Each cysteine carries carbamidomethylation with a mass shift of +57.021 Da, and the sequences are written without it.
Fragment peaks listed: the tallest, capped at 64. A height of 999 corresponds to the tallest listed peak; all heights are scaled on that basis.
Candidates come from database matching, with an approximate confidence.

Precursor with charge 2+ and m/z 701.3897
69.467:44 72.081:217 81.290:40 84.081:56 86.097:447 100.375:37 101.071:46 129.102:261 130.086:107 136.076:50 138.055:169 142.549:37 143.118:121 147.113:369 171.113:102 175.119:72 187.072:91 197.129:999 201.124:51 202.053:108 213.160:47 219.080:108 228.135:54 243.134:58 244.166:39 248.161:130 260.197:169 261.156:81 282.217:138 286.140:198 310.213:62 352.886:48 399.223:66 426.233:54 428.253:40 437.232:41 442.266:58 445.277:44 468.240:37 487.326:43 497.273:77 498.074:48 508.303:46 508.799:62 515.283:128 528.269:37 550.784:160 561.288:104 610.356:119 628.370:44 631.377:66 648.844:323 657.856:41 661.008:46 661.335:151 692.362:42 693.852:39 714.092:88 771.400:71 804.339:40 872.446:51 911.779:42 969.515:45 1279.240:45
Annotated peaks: 147.113 y1 +K; 260.197 y2 +L; 445.277 y4 +GQ; 631.377 y6 +SV; 508.303 y9^2 +RID; 171.113 b2 +AV; 771.400 b7; 129.102 y1-H2O; 130.086 y1-NH3; 428.253 y4-NH3; 143.118 a2; 244.166 a3; 72.081 imm(V); 84.081 imm(K-NH3); 86.097 imm(L/I); 101.071 imm(Q)
Proposed peptide: AVTDRIDSVGQLK (near certain, 99%)
Mods: none | Matched intensity: 32% | Bonds covered: 6 of 12 | Source protein: ATP synthase subunit 4 (CNAG_01586, J9VWJ8) | Location: 129-141 | Protein's organism: Cryptococcus neoformans | Measured neutral mass: 1400.765 Da | Order not shown by the fragments: A1-V2, T3-D4, R5-D7, S8-V9, G10-Q11

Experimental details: The specimen is from Cryptococcus neoformans VNI. The sample was digested using trypsin. The instrument used was Q Exactive HF.